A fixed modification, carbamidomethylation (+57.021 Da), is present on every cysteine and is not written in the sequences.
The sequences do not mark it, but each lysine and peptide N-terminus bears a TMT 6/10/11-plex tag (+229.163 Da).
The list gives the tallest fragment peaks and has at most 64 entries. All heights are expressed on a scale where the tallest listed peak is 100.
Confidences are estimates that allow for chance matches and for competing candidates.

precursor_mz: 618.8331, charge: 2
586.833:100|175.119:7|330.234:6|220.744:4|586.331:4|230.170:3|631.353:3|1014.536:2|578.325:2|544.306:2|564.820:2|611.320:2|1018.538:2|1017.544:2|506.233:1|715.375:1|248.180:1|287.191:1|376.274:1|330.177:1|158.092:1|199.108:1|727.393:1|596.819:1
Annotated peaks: y1+ = 175.119, b1+ = 287.191, y1-NH3+ = 158.092, y3-NH3+ = 330.177, b5-CH4SO+ = 727.393, prec-CH4SO++ = 586.833, intact tag = 230.170
Best match: GQTM(+15.99)QVTAR
Est. probability: 0.90
Calculated mass: 1235.6495 Da
Explained intensity: 76%
Measured neutral mass: 1235.652 Da
Stretches of unproven order: Q2-A8

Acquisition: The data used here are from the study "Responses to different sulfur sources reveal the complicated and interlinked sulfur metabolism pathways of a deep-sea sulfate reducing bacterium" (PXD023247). The sample under study is from Oceanidesulfovibrio marinus. Sample conditions: run type: fraction series; strain: CS1; material: cells. Cleavage enzyme: trypsin. Fragmentation was carried out by HCD, with Q Exactive Plus as the instrument.